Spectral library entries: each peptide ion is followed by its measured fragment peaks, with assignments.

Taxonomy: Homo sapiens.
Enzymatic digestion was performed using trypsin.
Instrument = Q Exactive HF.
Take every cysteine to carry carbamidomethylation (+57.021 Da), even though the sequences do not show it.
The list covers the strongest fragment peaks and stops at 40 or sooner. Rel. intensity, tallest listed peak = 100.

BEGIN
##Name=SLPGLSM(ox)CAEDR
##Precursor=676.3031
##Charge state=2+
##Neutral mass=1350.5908
ProductMz | RA | ion
:-: | :-: | :-:
120.081 | 81.9 | 
127.087 | 4.2 | 
129.102 | 20.0 | 
136.076 | 36.2 | 
147.113 | 7.5 | 
155.081 | 20.8 | 
159.113 | 10.9 | 
173.128 | 28.2 | a2
175.119 | 17.0 | y1
191.084 | 7.2 | 
201.123 | 8.4 | b2
232.140 | 4.4 | 
268.165 | 9.4 | internal-LPG
283.143 | 14.8 | 
290.145 | 12.5 | y2
304.165 | 18.3 | 
334.142 | 9.2 | 
379.174 | 7.0 | 
439.235 | 8.2 | 
478.243 | 7.2 | 
544.246 | 17.1 | y10-CH4SO^2+
576.243 | 100.0 | y10^2+
593.273 | 8.3 | 
616.306 | 17.4 | 
680.303 | 41.8 | 
733.295 | 7.6 | y6-CH4SO
810.879 | 4.3 | 
819.376 | 17.7 | 
820.327 | 15.2 | y7-CH4SO
883.381 | 32.2 | 
884.334 | 24.6 | y7
885.361 | 11.6 | 
982.444 | 15.9 | 
990.425 | 7.6 | y9-CH4SO
997.409 | 3.9 | y8
1046.441 | 15.3 | 
1047.446 | 17.7 | 
1054.426 | 15.8 | y9
1087.484 | 11.6 | y10-CH4SO
1151.488 | 16.8 | y10
END
ID confidence: 99%